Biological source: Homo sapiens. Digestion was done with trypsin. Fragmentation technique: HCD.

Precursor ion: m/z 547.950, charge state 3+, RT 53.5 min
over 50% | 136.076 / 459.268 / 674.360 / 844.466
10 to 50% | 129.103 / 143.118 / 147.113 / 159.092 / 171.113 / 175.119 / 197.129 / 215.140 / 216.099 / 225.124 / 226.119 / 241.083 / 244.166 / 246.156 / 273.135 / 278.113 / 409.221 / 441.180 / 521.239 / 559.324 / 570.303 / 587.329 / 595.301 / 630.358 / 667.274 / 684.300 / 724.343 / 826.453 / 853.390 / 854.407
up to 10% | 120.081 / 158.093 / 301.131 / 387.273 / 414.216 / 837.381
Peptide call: DKYNYIGLSQGNLR isolated at M+1 (confidence 90%)
Molecular formula: C72H113N21O23
Intensity explained: 62%
From protein: Ran-binding protein 10 (RANBP10, Q6VN20)
Taxon: Homo sapiens
Precursor neutral mass: 1640.828 Da (M+1 peak)
Order not shown by the fragments: D1-N4, G11-L13
Interpreted peaks: y1 (175.119), y4 (459.268), y5 (587.329), y6 (674.360), y8 (844.466), b4 (521.239), b5 (684.300), b7 (854.407), y1-NH3 (158.093), y5-NH3 (570.303), y8-H2O (826.453), b2-H2O (226.119), b5-NH3 (667.274), b7-NH3 (837.381), internal IG-CO (143.118), internal IG (171.113), internal SQ (216.099), internal YN (278.113), internal YNY (441.180), imm Y (136.076)